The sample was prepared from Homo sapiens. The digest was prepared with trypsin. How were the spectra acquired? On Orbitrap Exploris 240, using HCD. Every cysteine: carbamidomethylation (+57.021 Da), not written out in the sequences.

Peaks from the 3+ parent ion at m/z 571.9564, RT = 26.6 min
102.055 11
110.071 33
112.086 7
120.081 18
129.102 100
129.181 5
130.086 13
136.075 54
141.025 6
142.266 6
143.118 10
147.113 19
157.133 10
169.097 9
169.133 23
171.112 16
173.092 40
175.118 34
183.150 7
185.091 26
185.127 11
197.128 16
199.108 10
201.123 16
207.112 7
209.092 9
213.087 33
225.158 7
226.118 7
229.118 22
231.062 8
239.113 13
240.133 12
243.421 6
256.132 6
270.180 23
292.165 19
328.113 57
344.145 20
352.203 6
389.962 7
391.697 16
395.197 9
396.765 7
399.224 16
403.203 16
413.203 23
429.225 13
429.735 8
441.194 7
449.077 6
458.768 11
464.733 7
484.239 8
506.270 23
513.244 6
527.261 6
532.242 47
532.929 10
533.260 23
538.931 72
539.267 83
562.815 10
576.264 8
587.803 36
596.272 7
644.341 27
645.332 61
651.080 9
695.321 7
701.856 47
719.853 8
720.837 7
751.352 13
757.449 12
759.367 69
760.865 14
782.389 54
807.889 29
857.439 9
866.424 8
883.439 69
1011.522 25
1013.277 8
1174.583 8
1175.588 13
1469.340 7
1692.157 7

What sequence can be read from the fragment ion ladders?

Neutral precursor mass: 1712.847 Da, from m/z 571.9564 at charge 3+.

The y series goes from the C-terminus, and its starting value is water plus a proton (19.018):
y1 175.118: +156.100 = R
y3 403.203: +228.085 = a gap (could be M + P, or N + N, in either order)
y4 532.242: +129.039 = E
y5 645.332: +113.090 = L/I
y6 782.389: +137.057 = H
y7 883.439: +101.050 = T
y8 1011.522: +128.083 = K
y9 1174.583: +163.061 = Y
Last y ion to MH+: 539.27 = a stretch that the mass alone does not identify

What the steps support is <539.27>YKTHLE<228.085>R; they leave the rest open. L is written for L/I.

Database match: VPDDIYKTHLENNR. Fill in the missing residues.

539.27 = VPDDI (calculated 539.259)
228.085 = NN (calculated 228.086)
Its calculated mass is 1712.848 Da, and the precursor gives 1712.847.

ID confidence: very strong, 99%
Ion assignments:
| m/z | ion |
|---|---|
| 102.06 | imm(E) |
| 110.07 | imm(H) |
| 112.09 | imm(R-NH3) |
| 136.08 | imm(Y) |
| 169.13 | a2 |
| 175.12 | y1 |
| 197.13 | b2 |
| 328.11 | internal PDD |
| 344.15 | internal DDI |
| 391.70 | y6++ |
| 403.20 | y3 |
| 441.19 | internal PDDI |
| 506.27 | y8++ |
| 532.24 | y4 |
| 538.93 | y13+++ |
| 539.27 | y13+++ 13C |
| 587.80 | y9++ |
| 644.34 | y10++ |
| 645.33 | y5 |
| 701.86 | y11++ |
| 759.37 | y12++ |
| 782.39 | y6 |
| 807.89 | y13++ |
| 866.42 | y7-NH3 |
| 883.44 | y7 |
| 1011.52 | y8 |
| 1174.58 | y9 |